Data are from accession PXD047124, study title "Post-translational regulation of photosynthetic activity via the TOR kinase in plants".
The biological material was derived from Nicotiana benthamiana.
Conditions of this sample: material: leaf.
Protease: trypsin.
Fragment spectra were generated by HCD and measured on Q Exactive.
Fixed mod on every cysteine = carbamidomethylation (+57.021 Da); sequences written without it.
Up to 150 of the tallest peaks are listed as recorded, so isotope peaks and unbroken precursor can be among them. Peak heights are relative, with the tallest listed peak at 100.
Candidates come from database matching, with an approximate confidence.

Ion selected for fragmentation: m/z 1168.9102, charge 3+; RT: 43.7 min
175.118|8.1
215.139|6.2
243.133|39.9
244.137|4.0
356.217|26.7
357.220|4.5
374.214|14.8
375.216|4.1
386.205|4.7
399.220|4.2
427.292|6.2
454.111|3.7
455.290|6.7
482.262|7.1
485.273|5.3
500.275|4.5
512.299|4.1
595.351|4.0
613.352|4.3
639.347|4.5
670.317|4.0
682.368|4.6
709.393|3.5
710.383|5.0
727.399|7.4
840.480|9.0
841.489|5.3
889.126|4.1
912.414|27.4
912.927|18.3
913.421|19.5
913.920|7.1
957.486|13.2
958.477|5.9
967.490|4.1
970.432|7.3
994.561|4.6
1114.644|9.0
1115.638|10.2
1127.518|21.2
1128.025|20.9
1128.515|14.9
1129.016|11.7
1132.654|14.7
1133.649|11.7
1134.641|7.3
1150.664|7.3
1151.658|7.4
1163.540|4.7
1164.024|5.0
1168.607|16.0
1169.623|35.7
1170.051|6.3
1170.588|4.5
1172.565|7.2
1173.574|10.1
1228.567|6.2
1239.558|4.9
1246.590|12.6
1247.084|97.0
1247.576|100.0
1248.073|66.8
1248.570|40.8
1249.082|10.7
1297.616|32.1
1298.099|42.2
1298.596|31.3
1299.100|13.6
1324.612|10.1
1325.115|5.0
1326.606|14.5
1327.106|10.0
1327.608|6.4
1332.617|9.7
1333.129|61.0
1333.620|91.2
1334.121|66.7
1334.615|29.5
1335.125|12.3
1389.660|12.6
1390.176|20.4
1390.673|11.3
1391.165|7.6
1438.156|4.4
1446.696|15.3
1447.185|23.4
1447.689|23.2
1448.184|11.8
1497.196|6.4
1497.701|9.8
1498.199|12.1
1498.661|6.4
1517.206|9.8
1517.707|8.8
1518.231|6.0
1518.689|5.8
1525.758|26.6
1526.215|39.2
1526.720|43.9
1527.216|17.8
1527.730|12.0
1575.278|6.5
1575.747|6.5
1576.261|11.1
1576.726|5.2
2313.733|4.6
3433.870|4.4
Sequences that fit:
1. IEIVGTNIATPAAPAFN[Deamidated]GAFGFGDTNGGPRTDQAR [0.80]
2. anything else [0.20]
Precursor neutral mass: 3503.709 Da
Annotated peaks:
m/z 175.12: y1
m/z 374.21: y3
m/z 957.49: y9
m/z 1172.57: y11
m/z 912.41: y18^2+
m/z 1127.52: y22^2+
m/z 1247.08: y25^2+
m/z 1297.62: y26^2+
m/z 1333.13: y27^2+
m/z 1389.66: y28^2+
m/z 1446.70: y29^2+
m/z 1497.20: y30^2+
m/z 1575.28: y32^2+
m/z 243.13: b2
m/z 356.22: b3
m/z 455.29: b4
m/z 512.30: b5
m/z 613.35: b6
m/z 727.40: b7
m/z 840.48: b8
m/z 1326.61: y13-H2O
m/z 1324.61: y27-NH3^2+
m/z 1438.16: y29-NH3^2+
m/z 1517.21: y31-NH3^2+
m/z 595.35: b6-H2O
m/z 709.39: b7-H2O
m/z 710.38: b7-NH3
m/z 994.56: b10-H2O
m/z 215.14: a2
m/z 427.29: a4
m/z 386.21: internal GTNI
m/z 399.22: internal EIVG
m/z 244.14: b2 13C
m/z 357.22: b3 13C
m/z 375.22: y3 13C
m/z 841.49: b8 13C
m/z 1128.03: y22^2+ 13C
m/z 1173.57: y11 13C
m/z 1247.58: y25^2+ 13C
m/z 1248.07: y25^2+ 13C2
m/z 1248.57: y25^2+ 13C3
m/z 1325.12: y27-NH3^2+ 13C
m/z 1327.61: y13-H2O 13C
m/z 1333.62: y27^2+ 13C
m/z 1334.12: y27^2+ 13C2
m/z 1334.62: y27^2+ 13C3
m/z 1447.19: y29^2+ 13C
m/z 1447.69: y29^2+ 13C2
m/z 1448.18: y29^2+ 13C3
m/z 1497.70: y30^2+ 13C
m/z 1498.20: y30^2+ 13C2
m/z 1517.71: y31-NH3^2+ 13C